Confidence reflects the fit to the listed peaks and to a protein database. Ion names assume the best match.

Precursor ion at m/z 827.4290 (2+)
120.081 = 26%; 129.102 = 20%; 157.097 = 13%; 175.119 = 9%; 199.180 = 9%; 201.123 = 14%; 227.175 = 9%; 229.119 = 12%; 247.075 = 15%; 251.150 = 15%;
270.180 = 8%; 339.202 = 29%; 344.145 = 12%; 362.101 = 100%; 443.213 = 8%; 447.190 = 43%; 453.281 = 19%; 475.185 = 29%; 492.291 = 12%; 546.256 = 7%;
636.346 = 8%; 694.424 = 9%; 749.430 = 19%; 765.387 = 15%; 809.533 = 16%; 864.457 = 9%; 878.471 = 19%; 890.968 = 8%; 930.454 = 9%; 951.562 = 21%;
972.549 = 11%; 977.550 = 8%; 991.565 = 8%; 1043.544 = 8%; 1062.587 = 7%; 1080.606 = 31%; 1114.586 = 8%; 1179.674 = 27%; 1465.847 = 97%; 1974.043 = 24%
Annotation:
ion	m/z
b3	362.10
a4	447.19
y11	1080.61
b4	475.19
y12	1179.67
y10	951.56
y4	453.28
b2	247.08
int DDI	344.15
y7	694.42
int DDIV	443.21
y11-H2O	1062.59
First choice: MDDIVEGTVGALHILA
Estimated probability: 90%
PTMs: none
Calculated mass: 1652.8444 Da
Error: -0.6 ppm
Matched intensity: 42%
Observed mass: 1652.843 Da
Specificity: one end was not made by the enzyme
Order taken from the database: M1-D2, G7-V9, G10-L12, H13-A16

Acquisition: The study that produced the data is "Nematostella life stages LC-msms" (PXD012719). The sample material stems from Nematostella vectensis. Peptides were generated by digestion with trypsin. Run on Q Exactive. Where isotope peaks gave a fragment's charge, it was converted to its singly charged m/z.